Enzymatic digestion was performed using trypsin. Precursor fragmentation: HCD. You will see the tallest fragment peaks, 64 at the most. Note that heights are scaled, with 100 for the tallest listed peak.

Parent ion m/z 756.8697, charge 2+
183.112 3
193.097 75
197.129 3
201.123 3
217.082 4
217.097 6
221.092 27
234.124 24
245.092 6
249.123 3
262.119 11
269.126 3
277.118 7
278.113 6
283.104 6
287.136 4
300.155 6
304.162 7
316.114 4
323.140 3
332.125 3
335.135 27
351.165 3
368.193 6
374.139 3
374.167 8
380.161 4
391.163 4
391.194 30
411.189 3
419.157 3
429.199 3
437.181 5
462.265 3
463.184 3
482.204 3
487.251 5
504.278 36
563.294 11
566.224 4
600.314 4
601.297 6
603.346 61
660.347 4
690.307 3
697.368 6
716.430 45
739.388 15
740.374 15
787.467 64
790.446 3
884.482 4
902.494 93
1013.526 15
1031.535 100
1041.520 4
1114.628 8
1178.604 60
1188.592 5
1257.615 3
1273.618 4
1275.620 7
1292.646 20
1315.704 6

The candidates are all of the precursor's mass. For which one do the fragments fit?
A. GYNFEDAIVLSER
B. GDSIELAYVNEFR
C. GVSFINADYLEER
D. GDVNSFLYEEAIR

A; GYNFEDAIVLSER. In terms of matched b and y ions, the counts are 13 for A, 0 for B, 3 for C and 0 for D.

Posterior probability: 99%
Interpreted peaks: 183.112 [internal-LS-H2O], 193.097 [a2], 201.123 [internal-LS], 217.082 [internal-SE], 221.092 [b2], 234.124 [internal-NF-CO], 249.123 [internal-FE-CO], 262.119 [internal-NF], 277.118 [internal-FE], 278.113 [internal-YN], 287.136 [y2-NH3], 300.155 [internal-DAI], 304.162 [y2], 316.114 [internal-EDA], 335.135 [b3], 374.167 [y3-NH3], 391.163 [internal-NFE], 391.194 [y3], 429.199 [internal-EDAI], 463.184 [internal-FEDA], 482.204 [b4], 487.251 [y4-NH3], 504.278 [y4], 603.346 [y5], 716.430 [y6], 787.467 [y7], 884.482 [y8-H2O], 902.494 [y8], 1013.526 [y9-H2O], 1031.535 [y9], 1178.604 [y10], 1275.620 [y11-NH3], 1292.646 [y11]